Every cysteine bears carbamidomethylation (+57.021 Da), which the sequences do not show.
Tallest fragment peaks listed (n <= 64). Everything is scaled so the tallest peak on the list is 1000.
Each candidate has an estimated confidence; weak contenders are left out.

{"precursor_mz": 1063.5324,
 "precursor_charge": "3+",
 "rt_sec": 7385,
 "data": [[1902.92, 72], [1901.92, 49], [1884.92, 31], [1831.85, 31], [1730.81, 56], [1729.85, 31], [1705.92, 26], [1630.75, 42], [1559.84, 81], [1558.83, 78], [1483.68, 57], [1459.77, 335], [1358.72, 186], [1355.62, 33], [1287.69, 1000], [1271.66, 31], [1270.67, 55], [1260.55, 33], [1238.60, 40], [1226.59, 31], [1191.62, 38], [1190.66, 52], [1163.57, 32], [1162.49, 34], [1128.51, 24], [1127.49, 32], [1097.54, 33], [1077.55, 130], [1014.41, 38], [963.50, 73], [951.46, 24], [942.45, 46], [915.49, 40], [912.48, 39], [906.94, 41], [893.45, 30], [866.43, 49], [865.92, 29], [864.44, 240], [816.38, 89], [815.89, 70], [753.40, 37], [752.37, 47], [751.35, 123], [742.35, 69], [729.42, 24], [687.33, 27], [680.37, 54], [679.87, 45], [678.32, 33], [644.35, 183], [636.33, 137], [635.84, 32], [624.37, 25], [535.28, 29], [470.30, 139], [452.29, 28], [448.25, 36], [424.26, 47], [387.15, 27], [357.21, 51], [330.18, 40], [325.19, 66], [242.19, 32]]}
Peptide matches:
1. DLKLPDASAGEEEQFVTAPLNVLDTSSSVR - 0.99
PTMs: none; Formula: C137H222N36O51; Calculated mass: 3187.5885 Da; Mass error: -4.1 ppm; Bond coverage: 19 of 29; Taxon: Cricetulus griseus; Residues whose order the peaks leave open: D1-K3, P5-A7, S8-E11, S27-R30
Peak annotations:
448.25 y4
535.28 y5
636.33 y6
751.35 y7
864.44 y8
963.50 y9
1077.55 y10
1190.66 y11
1287.69 y12
644.35 y12++
1358.72 y13
679.87 y13++
1459.77 y14
1558.83 y15
1705.92 y16
357.21 b3
470.30 b4
753.40 b7
1097.54 b11
1226.59 b12
1355.62 b13
678.32 b13++
1483.68 b14
742.35 b14++
1630.75 b15
815.89 b15++
1729.85 b16
1901.92 b18
951.46 b18++
1270.67 y12-NH3
635.84 y12-NH3++
452.29 b4-H2O
906.94 b17-H2O++
942.45 b18-H2O++
242.19 internal-LK
325.19 internal-PLN
387.15 internal-EEQ
424.26 internal-PLNV
680.37 y13++ iso1
1559.84 y15 iso1
1902.92 b18 iso1

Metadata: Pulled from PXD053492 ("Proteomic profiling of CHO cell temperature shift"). Species of origin: Cricetulus griseus. Experimental condition: strain: CHO-K1 (monoclonal antibody producing); material: cells; medium: SFM-II; treatment: temperature shift to 31 °C. Digestion of the proteins employed trypsin. How were the spectra acquired? On Orbitrap Eclipse, using HCD.